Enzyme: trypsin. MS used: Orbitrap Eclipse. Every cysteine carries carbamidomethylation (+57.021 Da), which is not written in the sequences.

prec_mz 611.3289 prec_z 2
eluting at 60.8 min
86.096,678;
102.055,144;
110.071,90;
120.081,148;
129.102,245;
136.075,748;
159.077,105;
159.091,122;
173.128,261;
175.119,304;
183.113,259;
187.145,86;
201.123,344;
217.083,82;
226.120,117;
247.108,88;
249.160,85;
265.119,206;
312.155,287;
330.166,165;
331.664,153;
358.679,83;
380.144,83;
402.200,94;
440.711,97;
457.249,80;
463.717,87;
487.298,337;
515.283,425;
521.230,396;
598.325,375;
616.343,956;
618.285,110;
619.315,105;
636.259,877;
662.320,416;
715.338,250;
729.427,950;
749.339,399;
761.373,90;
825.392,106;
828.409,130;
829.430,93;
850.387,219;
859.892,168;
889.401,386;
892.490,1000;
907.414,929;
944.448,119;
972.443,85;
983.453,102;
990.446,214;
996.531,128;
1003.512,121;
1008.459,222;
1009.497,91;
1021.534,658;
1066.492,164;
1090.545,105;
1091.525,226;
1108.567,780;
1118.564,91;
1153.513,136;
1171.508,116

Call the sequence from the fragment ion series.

The 2+ precursor at m/z 611.3289 corresponds to a neutral mass of 1220.643 Da.

y ladder from the C-terminus, baseline water + proton = 19.018:
y1 175.119: +156.101 = R
y? 487.298: +312.179 = a gap (residues unknown)
y? 616.343: +129.045 = E
y? 729.427: +113.084 = L/I
y? 892.490: +163.063 = Y
y? 1021.534: +129.044 = E
y? 1108.567: +87.033 = S
What remains between the final y ion and the whole peptide (MH+)? 113.08 = L/I

b series, N-terminal residue first, counted from a proton (1.007):
b2 201.123: +200.116 = perhaps L/I + S, or T + V (order unknown)
b3 330.166: +129.043 = E

The steps fix LSEYLE<gap 312.179>R, where a mass stands for residues that they leave open. I and L are not distinguished.

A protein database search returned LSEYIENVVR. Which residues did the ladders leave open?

- NVV: calculated 312.180, observed 312.179
Its calculated mass is 1220.640 Da, and the precursor gives 1220.643.

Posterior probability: 0.99
Assigned peaks: 175.119 y1; 487.298 y4; 616.343 y5; 729.427 y6; 892.490 y7; 1021.534 y8; 1108.567 y9; 201.123 b2; 330.166 b3; 598.325 y5-H2O; 1003.512 y8-H2O; 1090.545 y9-H2O; 183.113 b2-H2O; 312.155 b3-H2O; 173.128 a2; 217.083 int. SE; 380.144 int. SEY; 86.096 immonium L/I; 102.055 immonium E; 136.075 immonium Y